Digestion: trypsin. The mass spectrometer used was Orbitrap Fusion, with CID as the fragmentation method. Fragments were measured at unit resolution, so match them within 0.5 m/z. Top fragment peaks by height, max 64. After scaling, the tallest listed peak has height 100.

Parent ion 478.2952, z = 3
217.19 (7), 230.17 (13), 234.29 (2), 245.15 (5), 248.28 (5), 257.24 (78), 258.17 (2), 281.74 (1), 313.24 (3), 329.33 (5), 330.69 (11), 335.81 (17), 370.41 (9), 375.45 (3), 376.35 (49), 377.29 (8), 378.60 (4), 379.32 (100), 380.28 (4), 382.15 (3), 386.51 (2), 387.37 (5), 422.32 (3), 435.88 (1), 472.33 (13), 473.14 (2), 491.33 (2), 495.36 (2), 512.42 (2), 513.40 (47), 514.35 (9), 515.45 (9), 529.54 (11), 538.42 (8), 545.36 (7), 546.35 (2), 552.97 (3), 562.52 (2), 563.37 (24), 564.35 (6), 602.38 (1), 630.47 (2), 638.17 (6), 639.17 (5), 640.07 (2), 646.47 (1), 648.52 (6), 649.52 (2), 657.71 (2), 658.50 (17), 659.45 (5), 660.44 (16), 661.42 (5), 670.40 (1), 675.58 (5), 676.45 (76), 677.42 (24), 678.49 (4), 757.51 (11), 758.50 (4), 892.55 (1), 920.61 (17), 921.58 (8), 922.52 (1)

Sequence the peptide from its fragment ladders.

Since the precursor at m/z 478.2952 has charge 3+, its neutral mass is 1431.864 Da.

y ions read from the C-terminal end; the starting point is water plus a proton (19.018):
y1 376.35: +357.33 = K(+229.16)
y2 513.40: +137.05 = H
y3 660.44: +147.04 = F
y4 757.51: +97.07 = P
Last y -> MH+ (whole peptide): 675.36 = a gap of unknown composition

b-ion ladder, read starting at the N-terminus, from a single proton (1.007):
b1 329.33: +328.32 = V with the terminal +229.16
b3 563.37: +234.04 = perhaps A + Y, or F + S, or H + P, or M(+15.99) + S (order unknown)
b4 676.45: +113.08 = L/I
b6 920.61: +244.16 = perhaps D + E, or F + P, or L/I + M, or M(+15.99) + P (order unknown)
Mass difference, last b ion to MH+ minus H2O: 494.25 = perhaps H + K(+229.16) (order unknown)

Together the steps give (+229.16)-V[gap 234.04]LPFHK(+229.16), with each open stretch written as its mass. Each L may be isoleucine.

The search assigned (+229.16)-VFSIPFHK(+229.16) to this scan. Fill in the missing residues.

- FS: calculated 234.100, observed 234.04
The whole peptide comes to 1431.864 Da, against 1431.864 measured.

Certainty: near certain, 99%
Peak annotations:
| m/z | ion |
|---|---|
| 257.24 | y2²⁺ |
| 329.33 | b1 |
| 330.69 | y3²⁺ |
| 376.35 | y1 |
| 377.29 | y1+i |
| 379.32 | y4²⁺ |
| 387.37 | b5²⁺ |
| 472.33 | precursor-H2O³⁺ |
| 513.40 | y2 |
| 514.35 | y2+i |
| 529.54 | b7²⁺ |
| 545.36 | b3-H2O |
| 546.35 | b3-H2O+i |
| 552.97 | y7²⁺ |
| 563.37 | b3 |
| 564.35 | b3+i |
| 658.50 | b4-H2O |
| 659.45 | b4-H2O+i |
| 660.44 | y3 |
| 661.42 | y3+i |
| 676.45 | b4 |
| 677.42 | b4+i |
| 757.51 | y4 |
| 758.50 | y4+i |
| 920.61 | b6 |
| 921.58 | b6+i |